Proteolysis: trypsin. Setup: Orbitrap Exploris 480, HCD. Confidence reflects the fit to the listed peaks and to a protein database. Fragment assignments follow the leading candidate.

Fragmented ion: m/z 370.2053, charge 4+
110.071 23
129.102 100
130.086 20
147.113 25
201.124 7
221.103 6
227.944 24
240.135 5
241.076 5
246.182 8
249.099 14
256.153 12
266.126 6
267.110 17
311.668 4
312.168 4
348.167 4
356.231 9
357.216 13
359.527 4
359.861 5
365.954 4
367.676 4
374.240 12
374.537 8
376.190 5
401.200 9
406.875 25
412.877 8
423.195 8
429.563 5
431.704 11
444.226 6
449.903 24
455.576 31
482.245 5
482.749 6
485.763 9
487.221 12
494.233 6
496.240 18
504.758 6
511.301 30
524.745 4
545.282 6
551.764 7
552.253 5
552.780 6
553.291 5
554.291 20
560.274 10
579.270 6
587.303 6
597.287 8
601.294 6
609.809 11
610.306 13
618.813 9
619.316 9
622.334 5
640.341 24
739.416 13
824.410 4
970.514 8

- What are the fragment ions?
  147.113,y_1+ +K
246.182,y_2+ +V
374.240,y_3+ +Q
511.301,y_4+ +H
256.153,y_4++
640.341,y_5+ +E
739.416,y_6+ +V
970.514,y_8+ +CK
485.763,y_8++
554.291,y_9++ +H
618.813,y_10++ +E
412.877,y_10+++
455.576,y_11+++ +K
552.780,b_9++
129.102,y_1-H2O+
130.086,y_1-NH3+
356.231,y_3-H2O+
357.216,y_3-NH3+
622.334,y_5-H2O+
311.668,y_5-H2O++
545.282,y_9-H2O++
609.809,y_10-H2O++
610.306,y_10-NH3++
241.076,internal HC
249.099,internal EH-H2O
266.126,internal HQ
267.110,internal EH
494.233,internal VEHQ
110.071,Imm-H
619.316,y_10++ M+1

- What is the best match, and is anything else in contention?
  LKEHCKVEHQVK
Probability correct: 99%

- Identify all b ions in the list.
  b9.